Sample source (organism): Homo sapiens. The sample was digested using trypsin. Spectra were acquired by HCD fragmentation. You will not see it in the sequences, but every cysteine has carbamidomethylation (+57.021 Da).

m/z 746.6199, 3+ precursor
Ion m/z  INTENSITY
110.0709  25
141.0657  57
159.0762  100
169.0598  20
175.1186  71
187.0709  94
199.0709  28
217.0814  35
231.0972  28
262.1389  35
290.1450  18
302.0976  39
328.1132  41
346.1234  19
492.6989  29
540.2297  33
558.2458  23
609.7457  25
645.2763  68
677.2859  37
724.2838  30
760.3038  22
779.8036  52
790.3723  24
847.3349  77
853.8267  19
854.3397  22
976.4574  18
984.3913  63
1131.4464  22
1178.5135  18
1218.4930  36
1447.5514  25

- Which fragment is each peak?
  175.1186	y1 +R
290.1450	y2 +D
558.2458	y4 +HM
645.2763	y5 +S
760.3038	y6 +D
847.3349	y7 +S
984.3913	y8 +H
492.6989	y8(2+)
1218.4930	y10 +SF
609.7457	y10(2+)
1447.5514	y12 +ND
724.2838	y12(2+)
853.8267	y14(2+) +MQ
187.0709	b2 +GE
302.0976	b3 +D
540.2297	y4-H2O
779.8036	y13-NH3(2+)
169.0598	b2-H2O
159.0762	a2
199.0709	internal-DT-H2O
217.0814	internal-DT
231.0972	internal-TE
328.1132	internal-EDT-H2O
346.1234	internal-EDT
110.0709	H immonium

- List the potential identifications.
  GEDTEMQNDSFHSDSHMDR
Certainty: 99%